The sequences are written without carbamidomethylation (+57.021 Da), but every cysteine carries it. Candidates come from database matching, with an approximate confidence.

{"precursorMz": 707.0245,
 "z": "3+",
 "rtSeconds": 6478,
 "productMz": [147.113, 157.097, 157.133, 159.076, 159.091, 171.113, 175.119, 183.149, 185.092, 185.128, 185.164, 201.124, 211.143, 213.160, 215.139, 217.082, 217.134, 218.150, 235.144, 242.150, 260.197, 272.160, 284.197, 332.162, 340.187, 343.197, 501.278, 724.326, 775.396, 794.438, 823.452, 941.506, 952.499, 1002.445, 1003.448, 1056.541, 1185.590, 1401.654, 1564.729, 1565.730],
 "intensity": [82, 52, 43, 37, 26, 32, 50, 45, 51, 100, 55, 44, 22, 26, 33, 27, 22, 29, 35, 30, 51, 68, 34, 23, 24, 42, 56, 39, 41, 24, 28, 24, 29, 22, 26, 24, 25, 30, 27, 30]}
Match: TGIALVYDTEDFKNYELK
Est. probability: 99%
Modified residues: none
Molecular formula: C97H147N21O32
Monoisotopic mass: 2118.0521 Da
Error: -0.2 ppm
Backbone bonds with an ion: 11 of 17
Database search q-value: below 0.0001
Protein: Acid beta-fructofuranosidase (LOC100788844, I1K0L4)
Protein positions: 275-292
Protein's organism: Glycine max
Precursor neutral mass: 2118.052 Da
Peak labels: 147.11: y1, 159.08: b2, 242.15: int. GIA, 260.20: y2, 272.16: b3, 284.20: int. ALV, 343.20: b4, 794.44: y6, 941.51: y7, 1056.54: y8, 1185.59: y9, 1401.65: y11, 1564.73: y12, 1565.73: y12 isotope

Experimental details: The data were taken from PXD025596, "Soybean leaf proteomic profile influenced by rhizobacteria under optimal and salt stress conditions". The sample was prepared from Glycine max. Recorded for this sample: material: leaf; setting: growth chamber, vermiculite; time: 28 days after planting. Peptides were generated by digestion with trypsin. Note that the instrument was Q Exactive HF.